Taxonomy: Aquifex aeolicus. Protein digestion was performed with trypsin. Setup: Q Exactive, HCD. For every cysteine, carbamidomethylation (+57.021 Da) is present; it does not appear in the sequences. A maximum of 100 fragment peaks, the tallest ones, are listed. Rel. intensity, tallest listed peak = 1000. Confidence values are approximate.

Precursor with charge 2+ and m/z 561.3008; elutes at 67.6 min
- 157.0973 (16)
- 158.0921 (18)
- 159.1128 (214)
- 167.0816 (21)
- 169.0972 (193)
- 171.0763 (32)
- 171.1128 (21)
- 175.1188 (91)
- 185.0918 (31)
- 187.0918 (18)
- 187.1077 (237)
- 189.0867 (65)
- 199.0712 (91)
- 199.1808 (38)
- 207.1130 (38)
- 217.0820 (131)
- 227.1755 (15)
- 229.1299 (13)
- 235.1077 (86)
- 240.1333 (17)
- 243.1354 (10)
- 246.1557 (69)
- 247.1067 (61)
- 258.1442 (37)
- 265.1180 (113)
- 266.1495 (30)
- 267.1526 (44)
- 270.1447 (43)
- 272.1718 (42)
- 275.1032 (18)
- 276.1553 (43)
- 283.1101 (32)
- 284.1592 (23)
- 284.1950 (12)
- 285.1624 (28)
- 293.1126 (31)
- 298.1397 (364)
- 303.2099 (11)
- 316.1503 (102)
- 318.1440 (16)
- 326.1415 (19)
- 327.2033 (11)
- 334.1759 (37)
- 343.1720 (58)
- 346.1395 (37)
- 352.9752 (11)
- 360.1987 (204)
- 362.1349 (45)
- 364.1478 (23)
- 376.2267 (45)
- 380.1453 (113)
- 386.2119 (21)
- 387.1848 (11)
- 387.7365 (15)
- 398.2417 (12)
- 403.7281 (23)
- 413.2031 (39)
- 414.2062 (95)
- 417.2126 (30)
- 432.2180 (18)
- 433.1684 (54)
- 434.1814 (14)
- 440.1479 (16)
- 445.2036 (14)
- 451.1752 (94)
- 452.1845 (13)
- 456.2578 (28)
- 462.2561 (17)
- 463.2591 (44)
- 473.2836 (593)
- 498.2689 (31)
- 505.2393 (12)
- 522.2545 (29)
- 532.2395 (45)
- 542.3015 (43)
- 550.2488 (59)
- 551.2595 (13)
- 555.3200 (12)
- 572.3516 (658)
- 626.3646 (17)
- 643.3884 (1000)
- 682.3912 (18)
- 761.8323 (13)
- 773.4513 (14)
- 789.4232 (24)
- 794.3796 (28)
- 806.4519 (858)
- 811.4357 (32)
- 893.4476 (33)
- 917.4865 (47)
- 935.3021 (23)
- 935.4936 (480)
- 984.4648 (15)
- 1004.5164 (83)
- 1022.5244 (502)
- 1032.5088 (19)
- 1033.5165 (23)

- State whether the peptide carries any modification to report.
  No reportable modification.

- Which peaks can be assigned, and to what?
  - y1, 175.1188
- y2, 246.1557
- y3, 360.1987
- y4, 473.2836
- y5, 572.3516
- y6, 643.3884
- y7, 806.4519
- y7^2, 403.7281
- y8, 935.4936
- y9, 1022.5244
- b2, 187.1077
- b3, 316.1503
- b5, 550.2488
- y1-17, 158.0921
- y2-17, 229.1299
- y3-17, 343.1720
- y4-17, 456.2578
- y5-17, 555.3200
- y6-17, 626.3646
- y7-17, 789.4232
- y8-18, 917.4865
- y9-18, 1004.5164
- b2-18, 169.0972
- b3-18, 298.1397
- b5-18, 532.2395
- a2, 159.1128
- a5, 522.2545
- int. AV, 171.1128
- int. SE-28, 189.0867
- int. SE-18, 199.0712
- int. YA-28, 207.1130
- int. SE, 217.0820
- int. YA, 235.1077
- int. EY-28, 265.1180
- int. EY-18, 275.1032
- int. AVL, 284.1950
- int. EY, 293.1126
- int. VLN, 327.2033
- int. YAV, 334.1759
- int. EYA-18, 346.1395
- int. SEY-18, 362.1349
- int. EYA, 364.1478
- int. SEY, 380.1453
- int. AVLN, 398.2417

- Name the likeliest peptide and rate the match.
  VSEYAVLNAR
Est. probability: 99%

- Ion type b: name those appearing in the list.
  b2, b3 and b5.

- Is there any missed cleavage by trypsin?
  Missed cleavages: none.

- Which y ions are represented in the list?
  y1, y2, y3, y4, y5, y6, y7, y8 and y9.

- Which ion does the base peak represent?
  You are looking at y6 at m/z 643.3884, which corresponds to the last 6 residues (AVLNAR), charge 1+.